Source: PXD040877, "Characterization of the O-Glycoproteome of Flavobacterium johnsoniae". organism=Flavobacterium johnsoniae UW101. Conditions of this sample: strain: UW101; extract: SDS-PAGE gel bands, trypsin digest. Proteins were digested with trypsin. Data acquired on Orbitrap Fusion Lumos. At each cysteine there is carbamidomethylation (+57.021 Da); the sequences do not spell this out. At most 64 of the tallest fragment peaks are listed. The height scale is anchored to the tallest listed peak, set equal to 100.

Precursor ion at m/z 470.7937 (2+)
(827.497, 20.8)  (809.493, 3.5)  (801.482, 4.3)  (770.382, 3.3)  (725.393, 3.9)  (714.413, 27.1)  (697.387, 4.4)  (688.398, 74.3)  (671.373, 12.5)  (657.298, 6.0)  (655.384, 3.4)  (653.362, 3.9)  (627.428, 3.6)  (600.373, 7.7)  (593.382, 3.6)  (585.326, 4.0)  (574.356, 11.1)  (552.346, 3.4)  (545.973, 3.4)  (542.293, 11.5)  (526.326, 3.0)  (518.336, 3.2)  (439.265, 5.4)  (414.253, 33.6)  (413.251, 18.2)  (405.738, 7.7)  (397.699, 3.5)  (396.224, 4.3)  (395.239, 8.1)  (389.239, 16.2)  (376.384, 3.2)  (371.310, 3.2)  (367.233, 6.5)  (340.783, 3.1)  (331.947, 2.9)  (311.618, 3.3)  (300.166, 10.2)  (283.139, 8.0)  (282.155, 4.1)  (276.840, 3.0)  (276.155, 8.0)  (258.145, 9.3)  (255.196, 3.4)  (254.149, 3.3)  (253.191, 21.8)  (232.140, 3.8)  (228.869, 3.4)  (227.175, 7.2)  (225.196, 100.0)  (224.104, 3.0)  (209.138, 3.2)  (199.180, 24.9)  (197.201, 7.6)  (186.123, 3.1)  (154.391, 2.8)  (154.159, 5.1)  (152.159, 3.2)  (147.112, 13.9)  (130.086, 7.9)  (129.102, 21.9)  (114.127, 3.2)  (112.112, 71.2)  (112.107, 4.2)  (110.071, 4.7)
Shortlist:
1. (+26)-ILNGKLEK, 0.30
Neutral mass: 939.573 Da
Labelled peaks:
(827.497, 20.8) [?]  (809.493, 3.5) [?]  (801.482, 4.3) [y7]  (770.382, 3.3) [?]  (725.393, 3.9) [?]  (714.413, 27.1) [?]  (697.387, 4.4) [?]  (688.398, 74.3) [y6]  (671.373, 12.5) [y6-NH3]  (657.298, 6.0) [?]  (655.384, 3.4) [?]  (653.362, 3.9) [?]  (627.428, 3.6) [?]  (600.373, 7.7) [?]  (593.382, 3.6) [?]  (585.326, 4.0) [?]  (574.356, 11.1) [y5]  (552.346, 3.4) [b5]  (545.973, 3.4) [?]  (542.293, 11.5) [?]  (526.326, 3.0) [?]  (518.336, 3.2) [?]  (439.265, 5.4) [?]  (414.253, 33.6) [?]  (413.251, 18.2) [internal LNGK]  (405.738, 7.7) [?]  (397.699, 3.5) [?]  (396.224, 4.3) [?]  (395.239, 8.1) [?]  (389.239, 16.2) [y3]  (376.384, 3.2) [?]  (371.310, 3.2) [?]  (367.233, 6.5) [b3]  (340.783, 3.1) [?]  (331.947, 2.9) [?]  (311.618, 3.3) [?]  (300.166, 10.2) [internal NGK]  (283.139, 8.0) [?]  (282.155, 4.1) [?]  (276.840, 3.0) [?]  (276.155, 8.0) [y2]  (258.145, 9.3) [y2-H2O]  (255.196, 3.4) [?]  (254.149, 3.3) [?]  (253.191, 21.8) [b2]  (232.140, 3.8) [?]  (228.869, 3.4) [?]  (227.175, 7.2) [?]  (225.196, 100.0) [a2]  (224.104, 3.0) [?]  (209.138, 3.2) [?]  (199.180, 24.9) [?]  (197.201, 7.6) [?]  (186.123, 3.1) [internal GK]  (154.391, 2.8) [?]  (154.159, 5.1) [?]  (152.159, 3.2) [?]  (147.112, 13.9) [y1]  (130.086, 7.9) [y1-NH3]  (129.102, 21.9) [y1-H2O]  (114.127, 3.2) [?]  (112.112, 71.2) [a1]  (112.107, 4.2) [?]  (110.071, 4.7) [?]